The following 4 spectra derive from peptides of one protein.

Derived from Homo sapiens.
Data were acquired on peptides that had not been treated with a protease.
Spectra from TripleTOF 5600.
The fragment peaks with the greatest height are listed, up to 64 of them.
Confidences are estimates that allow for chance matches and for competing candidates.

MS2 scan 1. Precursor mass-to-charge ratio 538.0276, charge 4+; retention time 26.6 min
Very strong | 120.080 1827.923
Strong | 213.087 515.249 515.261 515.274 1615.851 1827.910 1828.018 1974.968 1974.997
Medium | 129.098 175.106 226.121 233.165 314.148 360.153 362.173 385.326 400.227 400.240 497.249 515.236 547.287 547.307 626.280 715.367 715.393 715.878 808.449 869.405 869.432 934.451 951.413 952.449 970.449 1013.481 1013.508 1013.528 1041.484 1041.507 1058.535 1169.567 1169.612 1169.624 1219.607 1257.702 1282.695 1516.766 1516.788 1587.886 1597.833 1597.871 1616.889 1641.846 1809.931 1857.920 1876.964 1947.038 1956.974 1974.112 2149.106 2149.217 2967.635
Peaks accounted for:
- 175.106: y2
- 400.227: b3
- 515.261: b4
- 869.405: b7
- 970.449: b8
- 1041.507: b9
- 1169.612: b10
- 1282.695: b11
- 715.367: b12(2+)
- 1516.766: b13
- 1615.851: b14
- 808.449: b14(2+)
- 1827.923: b16
- 1974.997: b17
- 1616.889: y15-H2O
- 497.249: b4-H2O
- 362.173: b6-NH3(2+)
- 952.449: b8-H2O
- 1597.833: b14-H2O
- 1809.931: b16-H2O
- 1956.974: b17-H2O
- 1013.508: a9
- 2149.106: p
- 213.087: int DP
- 226.121: int PQ
- 360.153: int PDF
- 120.080: imm(F)
- 715.878: b12(2+) M+1
Interpretation: DRKDPQETAKLFSVPDFVG
Confidence: 0.99
Close rivals: none

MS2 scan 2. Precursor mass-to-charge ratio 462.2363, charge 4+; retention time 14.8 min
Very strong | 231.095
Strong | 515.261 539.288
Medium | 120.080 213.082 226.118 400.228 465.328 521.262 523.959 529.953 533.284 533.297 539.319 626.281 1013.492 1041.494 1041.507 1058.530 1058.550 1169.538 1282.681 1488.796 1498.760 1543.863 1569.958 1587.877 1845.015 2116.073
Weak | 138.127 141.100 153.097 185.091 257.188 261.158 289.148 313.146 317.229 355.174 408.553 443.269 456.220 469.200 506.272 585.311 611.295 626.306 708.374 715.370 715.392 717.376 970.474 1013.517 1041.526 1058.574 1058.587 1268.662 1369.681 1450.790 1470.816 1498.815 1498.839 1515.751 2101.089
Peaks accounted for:
- 231.095: y2
- 400.228: b3
- 515.261: b4
- 970.474: b8
- 1041.494: b9
- 521.262: b9(2+)
- 585.311: b10(2+)
- 1282.681: b11
- 715.370: b12(2+)
- 506.272: b13(3+)
- 539.288: b14(3+)
- 213.082: y2-H2O
- 1498.760: b13-H2O
- 1013.517: a9
- 226.118: int PQ
- 261.158: int LF
- 120.080: imm(F)
Interpretation: DRKDPQETAKLFSVPD
Confidence: 0.99
Close rivals: none

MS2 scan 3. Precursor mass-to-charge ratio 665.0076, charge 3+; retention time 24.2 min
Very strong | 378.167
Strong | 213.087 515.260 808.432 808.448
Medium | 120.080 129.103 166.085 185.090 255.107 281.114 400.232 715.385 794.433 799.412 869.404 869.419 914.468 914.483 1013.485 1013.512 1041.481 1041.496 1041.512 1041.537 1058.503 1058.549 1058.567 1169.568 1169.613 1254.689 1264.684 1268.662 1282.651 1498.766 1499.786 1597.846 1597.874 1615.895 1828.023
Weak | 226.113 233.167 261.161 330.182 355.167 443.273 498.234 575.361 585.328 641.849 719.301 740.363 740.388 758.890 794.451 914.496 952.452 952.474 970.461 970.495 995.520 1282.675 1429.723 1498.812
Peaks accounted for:
- 166.085: y1
- 281.114: y2
- 378.167: y3
- 400.232: b3
- 515.260: b4
- 740.363: b6
- 869.404: b7
- 970.461: b8
- 1041.496: b9
- 1169.613: b10
- 1282.675: b11
- 641.849: b11(2+)
- 1429.723: b12
- 715.385: b12(2+)
- 758.890: b13(2+)
- 1615.895: b14
- 808.432: b14(2+)
- 914.468: b16(2+)
- 255.107: b2-NH3
- 498.234: b4-NH3
- 952.452: b8-H2O
- 1264.684: b11-H2O
- 1498.766: b13-H2O
- 1499.786: b13-NH3
- 1597.846: b14-H2O
- 799.412: b14-H2O(2+)
- 1013.512: a9
- 1254.689: a11
- 185.090: int DP-CO
- 213.087: int DP
- 233.167: int LF-CO
- 261.161: int LF
- 355.167: int PQE
- 120.080: imm(F)
Interpretation: DRKDPQETAKLFSVPDF
Confidence: 0.99
Close rivals: none

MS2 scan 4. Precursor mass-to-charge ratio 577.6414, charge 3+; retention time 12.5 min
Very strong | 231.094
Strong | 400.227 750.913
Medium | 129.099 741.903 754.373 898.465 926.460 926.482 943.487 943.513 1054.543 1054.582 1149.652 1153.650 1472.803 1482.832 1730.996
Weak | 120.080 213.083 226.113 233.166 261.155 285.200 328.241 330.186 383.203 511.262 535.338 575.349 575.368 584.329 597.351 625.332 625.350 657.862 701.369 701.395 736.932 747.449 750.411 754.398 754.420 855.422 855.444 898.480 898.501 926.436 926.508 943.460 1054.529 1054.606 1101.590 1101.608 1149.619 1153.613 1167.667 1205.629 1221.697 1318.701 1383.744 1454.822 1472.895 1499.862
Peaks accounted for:
- 231.094: y2
- 285.200: b2
- 400.227: b3
- 625.350: b5
- 754.373: b6
- 855.422: b7
- 926.460: b8
- 1054.582: b9
- 1167.667: b10
- 584.329: b10(2+)
- 657.862: b11(2+)
- 701.369: b12(2+)
- 750.913: b13(2+)
- 213.083: y2-H2O
- 383.203: b3-NH3
- 1149.652: b10-H2O
- 1383.744: b12-H2O
- 1482.832: b13-H2O
- 741.903: b13-H2O(2+)
- 898.465: a8
- 226.113: int PQ
- 233.166: int LF-CO
- 261.155: int LF
- 120.080: imm(F)
Interpretation: RKDPQETAKLFSVPD
Confidence: 0.99
Close rivals: none

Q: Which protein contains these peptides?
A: Major vault protein (MVP, Q14764).

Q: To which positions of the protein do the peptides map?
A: DRKDPQETAKLFSVPD (551-566), DRKDPQETAKLFSVPDF (551-567), DRKDPQETAKLFSVPDFVG (551-569), RKDPQETAKLFSVPD (552-566).

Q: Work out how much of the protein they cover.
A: They cover 19 of 893 residues (2%).